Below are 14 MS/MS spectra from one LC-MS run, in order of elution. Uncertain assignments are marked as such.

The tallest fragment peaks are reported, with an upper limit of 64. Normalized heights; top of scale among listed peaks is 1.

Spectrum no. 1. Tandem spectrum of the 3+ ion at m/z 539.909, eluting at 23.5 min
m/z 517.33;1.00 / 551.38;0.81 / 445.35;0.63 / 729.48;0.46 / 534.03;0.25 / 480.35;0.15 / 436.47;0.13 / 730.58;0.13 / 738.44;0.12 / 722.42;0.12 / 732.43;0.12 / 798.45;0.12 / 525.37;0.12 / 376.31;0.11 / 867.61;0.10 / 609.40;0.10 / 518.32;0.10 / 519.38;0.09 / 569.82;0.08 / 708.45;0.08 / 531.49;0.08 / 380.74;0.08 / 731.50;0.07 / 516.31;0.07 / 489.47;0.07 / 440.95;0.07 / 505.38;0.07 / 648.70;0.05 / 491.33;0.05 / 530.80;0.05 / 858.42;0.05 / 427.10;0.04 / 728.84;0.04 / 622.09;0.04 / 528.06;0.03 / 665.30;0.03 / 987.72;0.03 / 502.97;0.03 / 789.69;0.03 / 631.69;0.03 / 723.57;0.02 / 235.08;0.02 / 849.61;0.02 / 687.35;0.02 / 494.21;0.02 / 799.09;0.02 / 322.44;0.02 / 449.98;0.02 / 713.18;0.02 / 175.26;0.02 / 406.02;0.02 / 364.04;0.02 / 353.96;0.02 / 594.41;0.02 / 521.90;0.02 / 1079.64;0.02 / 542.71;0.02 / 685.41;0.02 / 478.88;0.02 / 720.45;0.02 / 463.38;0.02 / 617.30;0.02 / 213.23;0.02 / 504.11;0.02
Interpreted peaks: 175.26 y1; 322.44 y2; 480.35 y4; 380.74 y6++; 445.35 y7++; 502.97 y8++; 551.38 y9++; 517.33 b3; 729.48 b5; 858.42 b6; 987.72 b7; 569.82 b8++; 722.42 b11++; 436.47 y7-H2O++; 489.47 a3; 534.03 p-H2O+++; 518.32 b3 iso1; 730.58 b5 iso1
ID: [TMT6plex]-TGEPDEEEGTFR + a sodium ion in place of a proton (+21.982 Da) (site open)
Posterior probability: 90%
Close rivals: none in contention
Species: Mus musculus

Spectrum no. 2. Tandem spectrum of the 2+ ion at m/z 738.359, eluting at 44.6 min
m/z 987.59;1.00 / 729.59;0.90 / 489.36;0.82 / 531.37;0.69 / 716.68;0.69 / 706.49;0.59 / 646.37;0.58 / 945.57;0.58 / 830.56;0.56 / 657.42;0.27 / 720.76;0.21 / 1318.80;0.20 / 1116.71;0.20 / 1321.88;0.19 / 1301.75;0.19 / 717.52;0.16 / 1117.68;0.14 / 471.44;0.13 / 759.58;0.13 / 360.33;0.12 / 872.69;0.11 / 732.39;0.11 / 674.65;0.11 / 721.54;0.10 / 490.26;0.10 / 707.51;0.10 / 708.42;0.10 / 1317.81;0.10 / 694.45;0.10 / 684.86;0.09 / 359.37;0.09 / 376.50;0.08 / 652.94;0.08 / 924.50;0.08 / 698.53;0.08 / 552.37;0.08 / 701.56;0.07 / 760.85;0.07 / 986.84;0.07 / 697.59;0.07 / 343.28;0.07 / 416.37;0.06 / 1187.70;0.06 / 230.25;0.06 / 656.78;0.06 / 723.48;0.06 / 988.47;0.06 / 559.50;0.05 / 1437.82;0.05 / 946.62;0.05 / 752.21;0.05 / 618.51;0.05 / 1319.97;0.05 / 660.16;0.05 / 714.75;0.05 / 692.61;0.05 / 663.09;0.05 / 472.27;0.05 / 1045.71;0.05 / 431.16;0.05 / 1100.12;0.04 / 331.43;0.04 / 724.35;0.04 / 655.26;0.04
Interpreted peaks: 360.33 y3; 489.36 y4; 717.52 y6; 830.56 y7; 945.57 y8; 1117.68 y10; 559.50 y10++; 359.37 b1; 416.37 b2; 531.37 b3; 646.37 b4; 759.58 b5; 872.69 b6; 987.59 b7; 1116.71 b8; 1187.70 b9; 1301.75 b10; 343.28 y3-NH3; 471.44 y4-H2O; 331.43 a1; 618.51 a4; 729.59 p-H2O++; 490.26 y4 iso1; 946.62 y8 iso1; 988.47 b7 iso1
ID: [TMT6plex]-EGN[Deamidated]DILDEANR
Posterior probability: 99%
Close rivals: none in contention
Species: Mus musculus

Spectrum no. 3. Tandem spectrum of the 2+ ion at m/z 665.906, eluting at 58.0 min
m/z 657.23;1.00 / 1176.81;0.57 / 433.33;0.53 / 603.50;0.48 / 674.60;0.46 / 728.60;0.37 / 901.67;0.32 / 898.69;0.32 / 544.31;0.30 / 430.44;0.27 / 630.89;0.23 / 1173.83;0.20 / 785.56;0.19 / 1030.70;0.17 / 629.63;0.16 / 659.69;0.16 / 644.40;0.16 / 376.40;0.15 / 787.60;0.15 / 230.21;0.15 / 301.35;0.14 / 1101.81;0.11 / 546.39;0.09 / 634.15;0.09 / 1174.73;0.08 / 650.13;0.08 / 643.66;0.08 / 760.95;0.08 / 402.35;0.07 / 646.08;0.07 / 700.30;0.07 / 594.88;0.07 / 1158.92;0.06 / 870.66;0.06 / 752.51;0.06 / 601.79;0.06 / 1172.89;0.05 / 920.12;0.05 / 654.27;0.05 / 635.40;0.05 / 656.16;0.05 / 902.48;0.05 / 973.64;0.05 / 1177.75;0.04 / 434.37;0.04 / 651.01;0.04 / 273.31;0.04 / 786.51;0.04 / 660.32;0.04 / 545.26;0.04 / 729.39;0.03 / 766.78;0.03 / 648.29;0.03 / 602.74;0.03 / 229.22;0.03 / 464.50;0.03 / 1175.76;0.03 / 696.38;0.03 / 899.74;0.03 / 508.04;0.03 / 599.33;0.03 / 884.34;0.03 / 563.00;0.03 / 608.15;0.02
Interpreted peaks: 376.40 y1; 433.33 y2; 546.39 y3; 603.50 y4; 674.60 y5; 787.60 y6; 901.67 y7; 1030.70 y8; 301.35 b1; 430.44 b2; 544.31 b3; 728.60 b5; 785.56 b6; 898.69 b7; 273.31 a1; 402.35 a2; 870.66 a7; 657.23 p-H2O++; 434.37 y2 iso1; 545.26 b3 iso1; 786.51 b6 iso1; 899.74 b7 iso1; 902.48 y7 iso1
ID: [TMT6plex]-AENIAGIGK[TMT6plex]
Posterior probability: 99%
Close rivals: none in contention
Species: Mus musculus

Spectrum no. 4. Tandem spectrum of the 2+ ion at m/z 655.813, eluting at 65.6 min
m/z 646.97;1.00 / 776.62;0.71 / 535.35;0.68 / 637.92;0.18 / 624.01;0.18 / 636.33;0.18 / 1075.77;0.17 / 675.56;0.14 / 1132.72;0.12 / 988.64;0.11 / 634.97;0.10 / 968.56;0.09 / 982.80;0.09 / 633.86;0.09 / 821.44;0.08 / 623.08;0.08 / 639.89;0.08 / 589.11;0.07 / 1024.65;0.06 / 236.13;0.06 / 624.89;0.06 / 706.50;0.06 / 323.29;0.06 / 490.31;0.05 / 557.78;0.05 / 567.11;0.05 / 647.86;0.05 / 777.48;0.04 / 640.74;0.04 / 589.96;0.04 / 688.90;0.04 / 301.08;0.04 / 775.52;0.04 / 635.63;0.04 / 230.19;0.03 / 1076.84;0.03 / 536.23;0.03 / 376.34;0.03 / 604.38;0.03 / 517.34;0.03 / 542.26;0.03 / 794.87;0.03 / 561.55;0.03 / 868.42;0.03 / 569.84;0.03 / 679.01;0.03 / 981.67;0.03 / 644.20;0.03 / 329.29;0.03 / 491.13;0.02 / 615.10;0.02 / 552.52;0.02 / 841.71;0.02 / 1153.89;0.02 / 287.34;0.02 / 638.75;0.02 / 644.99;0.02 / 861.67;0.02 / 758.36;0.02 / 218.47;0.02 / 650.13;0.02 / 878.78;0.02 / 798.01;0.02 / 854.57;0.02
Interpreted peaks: 236.13 y2; 323.29 y3; 535.35 y5; 636.33 y6; 821.44 y8; 968.56 y9; 561.55 b3; 675.56 b4; 776.62 b5; 988.64 b7; 1075.77 b8; 1132.72 b9; 517.34 y5-H2O; 646.97 p-H2O++; 536.23 y5 iso1; 777.48 b5 iso1; 1076.84 b8 iso1
ID: [TMT6plex]-IFANTPDSGC[Carbamidomethyl]
Posterior probability: 99%
Close rivals: none in contention
Species: Mus musculus

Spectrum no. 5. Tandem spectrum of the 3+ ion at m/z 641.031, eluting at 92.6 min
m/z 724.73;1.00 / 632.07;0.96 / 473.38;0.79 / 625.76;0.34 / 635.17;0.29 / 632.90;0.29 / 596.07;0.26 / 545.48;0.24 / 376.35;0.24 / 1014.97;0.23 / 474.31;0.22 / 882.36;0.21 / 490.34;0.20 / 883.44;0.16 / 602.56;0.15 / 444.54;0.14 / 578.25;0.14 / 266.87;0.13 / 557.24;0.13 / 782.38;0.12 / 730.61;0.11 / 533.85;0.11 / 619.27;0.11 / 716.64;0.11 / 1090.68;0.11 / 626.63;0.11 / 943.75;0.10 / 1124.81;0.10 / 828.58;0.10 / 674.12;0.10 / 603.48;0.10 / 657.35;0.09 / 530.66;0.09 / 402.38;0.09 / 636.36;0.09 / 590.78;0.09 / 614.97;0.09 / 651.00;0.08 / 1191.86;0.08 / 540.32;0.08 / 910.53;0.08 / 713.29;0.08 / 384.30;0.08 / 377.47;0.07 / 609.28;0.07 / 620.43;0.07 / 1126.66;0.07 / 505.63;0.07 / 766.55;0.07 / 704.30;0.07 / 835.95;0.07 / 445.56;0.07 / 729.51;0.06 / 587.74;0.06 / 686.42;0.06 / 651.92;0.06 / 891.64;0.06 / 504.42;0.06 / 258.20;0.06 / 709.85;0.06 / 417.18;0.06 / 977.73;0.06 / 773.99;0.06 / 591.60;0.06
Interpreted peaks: 376.35 y1; 473.38 y2; 602.56 y3; 730.61 y4; 1191.86 y8; 632.07 y9++; 557.24 b3; 729.51 b5; 828.58 b6; 545.48 b8++; 596.07 b9++; 724.73 b11++; 651.00 b10-H2O++; 377.47 y1 iso1; 474.31 y2 iso1
ID: [TMT6plex]-VEVTAVNFTQEPK[TMT6plex] as its M+1 isotope
Posterior probability: 95%
Close rivals: none in contention
Species: Mus musculus

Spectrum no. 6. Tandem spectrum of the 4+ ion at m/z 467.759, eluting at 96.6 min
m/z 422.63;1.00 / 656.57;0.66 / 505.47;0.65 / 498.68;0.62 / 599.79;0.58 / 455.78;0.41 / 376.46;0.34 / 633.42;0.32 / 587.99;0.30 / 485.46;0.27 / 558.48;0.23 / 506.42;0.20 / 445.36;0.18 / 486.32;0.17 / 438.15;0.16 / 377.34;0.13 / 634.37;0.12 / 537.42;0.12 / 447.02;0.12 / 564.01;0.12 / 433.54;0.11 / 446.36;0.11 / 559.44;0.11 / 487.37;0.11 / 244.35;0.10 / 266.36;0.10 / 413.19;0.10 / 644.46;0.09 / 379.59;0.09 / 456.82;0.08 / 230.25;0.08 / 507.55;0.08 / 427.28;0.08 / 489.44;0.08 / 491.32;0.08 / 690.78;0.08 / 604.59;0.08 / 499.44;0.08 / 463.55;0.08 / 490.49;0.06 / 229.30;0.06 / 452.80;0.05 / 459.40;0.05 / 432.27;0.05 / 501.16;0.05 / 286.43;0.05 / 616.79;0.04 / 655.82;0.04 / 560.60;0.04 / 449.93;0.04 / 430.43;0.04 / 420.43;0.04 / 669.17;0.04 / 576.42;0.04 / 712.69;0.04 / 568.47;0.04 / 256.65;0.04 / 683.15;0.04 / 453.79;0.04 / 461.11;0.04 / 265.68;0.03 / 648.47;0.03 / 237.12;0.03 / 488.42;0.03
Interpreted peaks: 376.46 y1; 505.47 y2; 604.59 y3; 564.01 y7++; 599.79 y8++; 712.69 y10++; 445.36 b2; 558.48 b3; 506.42 y2 iso1; 559.44 b3 iso1
ID: [TMT6plex]-QSILAIQNEVEK[TMT6plex] with a calcium ion in place of two protons (+37.947 Da) (unlocalised)
Posterior probability: 90%
Close rivals: none in contention
Species: Mus musculus

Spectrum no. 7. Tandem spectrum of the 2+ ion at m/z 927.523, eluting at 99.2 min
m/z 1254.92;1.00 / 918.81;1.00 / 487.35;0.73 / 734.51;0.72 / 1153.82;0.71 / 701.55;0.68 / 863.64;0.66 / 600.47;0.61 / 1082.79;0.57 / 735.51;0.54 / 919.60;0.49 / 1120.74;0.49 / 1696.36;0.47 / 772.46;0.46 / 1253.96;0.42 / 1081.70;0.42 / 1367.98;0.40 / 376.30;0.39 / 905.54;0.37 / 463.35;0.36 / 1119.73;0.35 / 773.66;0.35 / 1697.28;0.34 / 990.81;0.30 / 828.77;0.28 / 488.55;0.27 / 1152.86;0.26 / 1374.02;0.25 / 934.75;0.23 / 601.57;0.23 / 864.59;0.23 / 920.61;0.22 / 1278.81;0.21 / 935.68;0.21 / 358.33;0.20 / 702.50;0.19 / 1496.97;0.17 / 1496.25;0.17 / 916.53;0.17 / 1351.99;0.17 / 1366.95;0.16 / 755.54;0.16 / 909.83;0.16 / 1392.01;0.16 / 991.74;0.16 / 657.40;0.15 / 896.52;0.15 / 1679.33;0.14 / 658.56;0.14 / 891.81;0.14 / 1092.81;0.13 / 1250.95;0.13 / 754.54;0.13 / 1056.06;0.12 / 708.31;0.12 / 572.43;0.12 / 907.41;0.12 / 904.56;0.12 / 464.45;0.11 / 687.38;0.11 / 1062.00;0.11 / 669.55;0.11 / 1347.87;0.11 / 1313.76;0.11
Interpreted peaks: 376.30 y1; 463.35 y2; 734.51 y5; 863.64 y6; 934.75 y7; 1081.70 y8; 1152.86 y9; 1253.96 y10; 1366.95 y11; 358.33 b1; 487.35 b2; 600.47 b3; 701.55 b4; 772.46 b5; 990.81 b7; 1119.73 b8; 916.53 y7-H2O; 754.54 b5-H2O; 755.54 b5-NH3; 572.43 a3; 464.45 y2 iso1; 488.55 b2 iso1; 601.57 b3 iso1; 702.50 b4 iso1; 864.59 y6 iso1; 991.74 b7 iso1
ID: [TMT6plex]-QEITAFAEGTISK[TMT6plex] as its M+1 isotope
Posterior probability: 99%
Close rivals: none in contention
Species: Mus musculus

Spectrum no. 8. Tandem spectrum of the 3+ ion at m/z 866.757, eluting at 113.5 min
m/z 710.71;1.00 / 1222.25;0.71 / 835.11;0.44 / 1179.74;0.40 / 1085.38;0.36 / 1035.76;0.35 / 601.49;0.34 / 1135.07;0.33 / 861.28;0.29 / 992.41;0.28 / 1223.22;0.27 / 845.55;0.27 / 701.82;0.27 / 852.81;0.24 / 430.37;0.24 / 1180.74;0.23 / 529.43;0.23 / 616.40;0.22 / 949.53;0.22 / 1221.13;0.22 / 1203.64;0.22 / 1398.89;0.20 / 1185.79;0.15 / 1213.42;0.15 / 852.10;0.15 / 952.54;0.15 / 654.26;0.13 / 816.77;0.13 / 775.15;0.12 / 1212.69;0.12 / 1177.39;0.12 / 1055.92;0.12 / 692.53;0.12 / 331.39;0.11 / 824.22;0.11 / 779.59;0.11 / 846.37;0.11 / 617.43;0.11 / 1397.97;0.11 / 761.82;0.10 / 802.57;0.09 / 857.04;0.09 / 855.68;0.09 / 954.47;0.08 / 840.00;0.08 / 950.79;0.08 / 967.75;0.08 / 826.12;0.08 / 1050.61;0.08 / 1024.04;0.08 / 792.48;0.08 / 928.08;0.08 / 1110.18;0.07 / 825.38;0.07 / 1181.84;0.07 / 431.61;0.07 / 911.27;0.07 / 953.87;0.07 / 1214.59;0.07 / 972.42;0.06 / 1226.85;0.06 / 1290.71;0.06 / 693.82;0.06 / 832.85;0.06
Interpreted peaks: 616.40 y5; 802.57 y7; 949.53 y8; 1050.61 y9; 953.87 y17++; 1035.76 y18++; 1085.38 y19++; 331.39 b1; 430.37 b2; 529.43 b3; 692.53 b4; 779.59 b5; 967.75 b7; 601.49 b9++; 701.82 b11++; 775.15 b12++; 992.41 b16++; 1177.39 b19++; 1212.69 b20++; 1203.64 b20-H2O++; 816.77 y14++ or b13-H2O++; 617.43 y5 iso1
ID: [TMT6plex]-TVVYSTSPDISFTFGEQNQAR + a sodium ion in place of a proton (+21.982 Da) (site open)
Posterior probability: 90%
Close rivals: none in contention
Species: Mus musculus

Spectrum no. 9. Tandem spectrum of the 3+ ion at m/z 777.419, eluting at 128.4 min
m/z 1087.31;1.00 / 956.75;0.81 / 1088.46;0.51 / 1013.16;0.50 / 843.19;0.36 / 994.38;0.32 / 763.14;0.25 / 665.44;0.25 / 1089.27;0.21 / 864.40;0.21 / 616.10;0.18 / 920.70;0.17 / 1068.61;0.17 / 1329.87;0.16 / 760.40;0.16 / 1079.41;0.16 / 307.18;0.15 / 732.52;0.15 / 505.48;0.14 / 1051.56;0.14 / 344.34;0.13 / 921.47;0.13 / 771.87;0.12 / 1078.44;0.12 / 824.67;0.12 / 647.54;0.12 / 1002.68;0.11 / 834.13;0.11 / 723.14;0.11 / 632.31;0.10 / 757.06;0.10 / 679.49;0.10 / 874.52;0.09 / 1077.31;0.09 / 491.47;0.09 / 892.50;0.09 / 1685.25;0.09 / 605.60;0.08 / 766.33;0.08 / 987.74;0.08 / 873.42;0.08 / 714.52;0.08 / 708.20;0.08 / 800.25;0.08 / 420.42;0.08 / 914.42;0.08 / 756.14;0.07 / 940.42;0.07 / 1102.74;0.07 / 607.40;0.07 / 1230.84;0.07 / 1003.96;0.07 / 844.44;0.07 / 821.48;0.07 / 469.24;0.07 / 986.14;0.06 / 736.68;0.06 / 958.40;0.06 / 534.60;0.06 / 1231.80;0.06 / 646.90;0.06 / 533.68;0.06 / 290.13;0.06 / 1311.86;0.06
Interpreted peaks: none
ID: unidentified

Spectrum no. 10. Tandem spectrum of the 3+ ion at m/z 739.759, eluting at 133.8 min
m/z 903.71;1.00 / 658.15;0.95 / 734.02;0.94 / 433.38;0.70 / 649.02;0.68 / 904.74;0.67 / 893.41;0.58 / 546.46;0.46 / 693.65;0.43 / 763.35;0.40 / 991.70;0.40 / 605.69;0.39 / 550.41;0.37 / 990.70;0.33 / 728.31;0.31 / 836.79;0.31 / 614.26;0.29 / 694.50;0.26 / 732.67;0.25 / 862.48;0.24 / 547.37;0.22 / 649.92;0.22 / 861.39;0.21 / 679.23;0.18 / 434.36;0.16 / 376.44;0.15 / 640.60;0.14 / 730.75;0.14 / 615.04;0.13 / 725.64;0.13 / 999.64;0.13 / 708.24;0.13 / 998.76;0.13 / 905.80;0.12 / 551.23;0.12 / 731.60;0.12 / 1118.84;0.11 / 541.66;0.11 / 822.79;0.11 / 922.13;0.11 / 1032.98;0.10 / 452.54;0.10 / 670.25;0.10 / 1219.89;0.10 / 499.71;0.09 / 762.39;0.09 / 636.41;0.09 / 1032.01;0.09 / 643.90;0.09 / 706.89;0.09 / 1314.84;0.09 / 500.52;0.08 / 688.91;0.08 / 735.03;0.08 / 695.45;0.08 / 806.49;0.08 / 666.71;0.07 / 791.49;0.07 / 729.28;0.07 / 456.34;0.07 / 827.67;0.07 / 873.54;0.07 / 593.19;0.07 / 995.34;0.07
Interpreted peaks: 376.44 y1; 433.38 y2; 546.46 y3; 693.65 y4; 806.49 y5; 903.71 y6; 452.54 y6++; 990.70 y7; 1118.84 y8; 1219.89 y9; 679.23 y10++; 456.34 b2; 732.67 b4; 998.76 b6; 550.41 b7++; 1314.84 b9; 658.15 b9++; 763.35 b11++; 836.79 b12++; 893.41 b13++; 649.02 b9-H2O++; 827.67 b12-H2O++; 734.02 p-H2O+++; 434.36 y2 iso1; 547.37 y3 iso1; 904.74 y6 iso1
ID: [TMT6plex]-IIFEEHTQSPIFLGK[TMT6plex]
Posterior probability: 99%
Close rivals: none in contention
Species: Mus musculus

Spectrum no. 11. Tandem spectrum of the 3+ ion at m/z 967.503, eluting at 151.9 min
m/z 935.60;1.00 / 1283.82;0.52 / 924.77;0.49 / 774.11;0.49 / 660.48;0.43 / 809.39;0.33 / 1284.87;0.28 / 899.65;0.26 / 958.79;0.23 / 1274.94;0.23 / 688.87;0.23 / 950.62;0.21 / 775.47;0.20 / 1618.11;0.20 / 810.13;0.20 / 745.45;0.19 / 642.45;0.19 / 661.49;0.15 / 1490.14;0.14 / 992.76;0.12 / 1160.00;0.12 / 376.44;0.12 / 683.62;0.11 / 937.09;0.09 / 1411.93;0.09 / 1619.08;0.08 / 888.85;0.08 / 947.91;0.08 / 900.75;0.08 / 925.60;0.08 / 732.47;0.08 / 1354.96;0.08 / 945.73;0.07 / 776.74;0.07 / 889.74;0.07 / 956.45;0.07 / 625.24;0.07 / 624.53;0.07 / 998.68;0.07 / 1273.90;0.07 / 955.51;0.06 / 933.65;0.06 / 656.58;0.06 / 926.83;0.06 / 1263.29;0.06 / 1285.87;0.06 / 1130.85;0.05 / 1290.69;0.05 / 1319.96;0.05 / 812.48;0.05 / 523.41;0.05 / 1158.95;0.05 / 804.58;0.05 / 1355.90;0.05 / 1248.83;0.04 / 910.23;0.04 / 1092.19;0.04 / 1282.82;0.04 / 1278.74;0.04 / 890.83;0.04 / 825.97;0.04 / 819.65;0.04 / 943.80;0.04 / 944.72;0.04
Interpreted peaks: 376.44 y1; 523.41 y2; 683.62 y3; 812.48 y4; 899.65 y5; 998.68 y6; 1283.82 y9; 642.45 y9++; 1354.96 y10; 1411.93 y11; 732.47 b4; 819.65 b5; 1248.83 b9; 1319.96 b10; 660.48 b10++; 688.87 b11++; 1490.14 b12; 745.45 b12++; 774.11 b13++; 1618.11 b14; 809.39 b14++; 992.76 b18-H2O++; 900.75 y5 iso1; 1284.87 y9 iso1; 1355.90 y10 iso1; 1619.08 b14 iso1
ID: [TMT6plex]-QFQVSAMNIAGLGAPSTVSEC[Carbamidomethyl]FK[TMT6plex]
Posterior probability: 99%
Close rivals: none in contention
Species: Mus musculus

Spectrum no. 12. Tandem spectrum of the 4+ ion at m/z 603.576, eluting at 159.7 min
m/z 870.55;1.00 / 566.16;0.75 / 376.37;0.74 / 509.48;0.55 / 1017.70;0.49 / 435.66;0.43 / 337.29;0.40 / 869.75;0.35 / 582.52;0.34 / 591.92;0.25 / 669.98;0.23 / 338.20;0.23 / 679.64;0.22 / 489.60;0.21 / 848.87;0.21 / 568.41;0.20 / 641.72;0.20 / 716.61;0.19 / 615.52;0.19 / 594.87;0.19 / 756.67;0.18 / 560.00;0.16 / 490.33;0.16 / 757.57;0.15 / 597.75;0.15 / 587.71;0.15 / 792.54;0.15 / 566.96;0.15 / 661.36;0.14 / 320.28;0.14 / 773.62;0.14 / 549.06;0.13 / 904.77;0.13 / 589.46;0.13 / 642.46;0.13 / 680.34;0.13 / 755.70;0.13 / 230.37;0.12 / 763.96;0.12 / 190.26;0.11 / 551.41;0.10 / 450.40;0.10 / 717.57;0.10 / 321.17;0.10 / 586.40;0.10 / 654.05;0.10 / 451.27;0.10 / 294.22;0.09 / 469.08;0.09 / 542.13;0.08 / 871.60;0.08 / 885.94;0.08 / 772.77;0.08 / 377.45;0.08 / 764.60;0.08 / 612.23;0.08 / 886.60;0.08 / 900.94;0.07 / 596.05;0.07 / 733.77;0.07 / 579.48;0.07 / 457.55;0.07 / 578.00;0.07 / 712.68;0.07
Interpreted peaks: none
ID: unassigned

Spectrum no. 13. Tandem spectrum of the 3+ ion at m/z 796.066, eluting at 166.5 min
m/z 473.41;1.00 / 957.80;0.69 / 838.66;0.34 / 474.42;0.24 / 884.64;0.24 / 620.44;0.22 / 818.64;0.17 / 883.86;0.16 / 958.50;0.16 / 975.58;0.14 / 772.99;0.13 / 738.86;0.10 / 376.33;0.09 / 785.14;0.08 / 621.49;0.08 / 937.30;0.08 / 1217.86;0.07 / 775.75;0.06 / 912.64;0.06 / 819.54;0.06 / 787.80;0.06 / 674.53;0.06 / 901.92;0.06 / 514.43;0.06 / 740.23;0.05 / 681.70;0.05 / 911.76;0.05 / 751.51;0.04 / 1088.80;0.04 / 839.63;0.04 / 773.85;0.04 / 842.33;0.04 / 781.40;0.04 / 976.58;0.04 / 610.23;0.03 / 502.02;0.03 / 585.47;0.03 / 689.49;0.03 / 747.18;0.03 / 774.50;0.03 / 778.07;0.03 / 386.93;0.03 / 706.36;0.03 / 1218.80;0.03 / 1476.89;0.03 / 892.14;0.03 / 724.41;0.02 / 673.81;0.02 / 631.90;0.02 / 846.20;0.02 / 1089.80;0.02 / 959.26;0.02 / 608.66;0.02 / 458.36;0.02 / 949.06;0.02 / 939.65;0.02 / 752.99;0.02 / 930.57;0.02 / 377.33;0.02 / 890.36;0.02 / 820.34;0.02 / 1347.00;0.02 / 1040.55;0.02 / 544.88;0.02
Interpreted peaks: 376.33 y1; 473.41 y2; 620.44 y3; 751.51 y4; 1040.55 y6; 585.47 y7++; 706.36 y9++; 458.36 b2; 975.58 b7; 1088.80 b8; 738.86 b11++; 818.64 b12++; 883.86 b13++; 957.80 b14++; 377.33 y1 iso1; 474.42 y2 iso1; 621.49 y3 iso1; 976.58 b7 iso1; 1089.80 b8 iso1
ID: [TMT6plex]-PMGIM[Oxidation]SILEEEC[Carbamidomethyl]MFPK[TMT6plex]
Posterior probability: 65%
Close rivals: [TMT6plex]-PM[Oxidation]GIMSILEEEC[Carbamidomethyl]MFPK[TMT6plex] (confidence 30%)
The peaks do not settle the modification site.

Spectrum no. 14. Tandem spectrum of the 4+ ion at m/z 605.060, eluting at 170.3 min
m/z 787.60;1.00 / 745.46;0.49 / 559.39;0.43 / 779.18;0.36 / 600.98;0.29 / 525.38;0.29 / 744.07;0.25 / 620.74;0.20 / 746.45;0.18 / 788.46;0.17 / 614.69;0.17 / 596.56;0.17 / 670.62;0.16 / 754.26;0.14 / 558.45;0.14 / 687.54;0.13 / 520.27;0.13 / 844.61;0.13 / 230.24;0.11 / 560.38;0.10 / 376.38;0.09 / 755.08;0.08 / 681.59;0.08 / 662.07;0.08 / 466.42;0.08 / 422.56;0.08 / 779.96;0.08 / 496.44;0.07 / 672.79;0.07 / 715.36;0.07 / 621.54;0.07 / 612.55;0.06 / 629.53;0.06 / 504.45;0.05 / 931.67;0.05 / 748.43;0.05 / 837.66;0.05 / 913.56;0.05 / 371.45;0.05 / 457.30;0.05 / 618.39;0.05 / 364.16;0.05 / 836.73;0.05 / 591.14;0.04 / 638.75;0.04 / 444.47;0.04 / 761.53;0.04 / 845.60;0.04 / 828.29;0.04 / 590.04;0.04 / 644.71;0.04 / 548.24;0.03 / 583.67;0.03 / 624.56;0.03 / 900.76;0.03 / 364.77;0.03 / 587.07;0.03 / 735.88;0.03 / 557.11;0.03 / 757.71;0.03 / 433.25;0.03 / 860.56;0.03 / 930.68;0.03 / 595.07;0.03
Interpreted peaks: 376.38 y1; 504.45 y2; 618.39 y3; 746.45 y4; 620.74 y8++; 670.62 y9++; 744.07 y10++; 787.60 y11++; 444.47 b2; 559.39 b3; 745.46 b4; 844.61 b5; 931.67 b6; 913.56 b6-H2O; 779.18 b11-H2O++; 600.98 p-H2O++++; 560.38 b3 iso1; 845.60 b5 iso1
ID: [TMT6plex]-TIDWVSFVEVMPQNQK[TMT6plex], carrying a calcium ion in place of two protons (+37.947 Da) at an undetermined site
Posterior probability: 90%
Close rivals: none in contention
Species: Mus musculus

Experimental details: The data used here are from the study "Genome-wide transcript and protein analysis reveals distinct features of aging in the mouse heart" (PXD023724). Source species: Mus musculus. Cross-sectional aging study of hearts from genetically diverse Diversity Outbred mice at 6, 12 and 18 months of age, combining transcriptome and TMT proteome data to find age-related changes and genetic loci modulating them. Ten mice of mixed age and sex were labelled per TMT 10-plex batch, and each batch was fractionated. Sample conditions: strain: Diversity Outbred; material: heart; mixed in run: 10 mice of ages 6, 12 and 18 months, both sexes. The peptides come from proteins digested with trypsin. MS/MS on Orbitrap Fusion, fragmentation by CID. Fragments were measured at unit resolution, so match them within 0.5 m/z.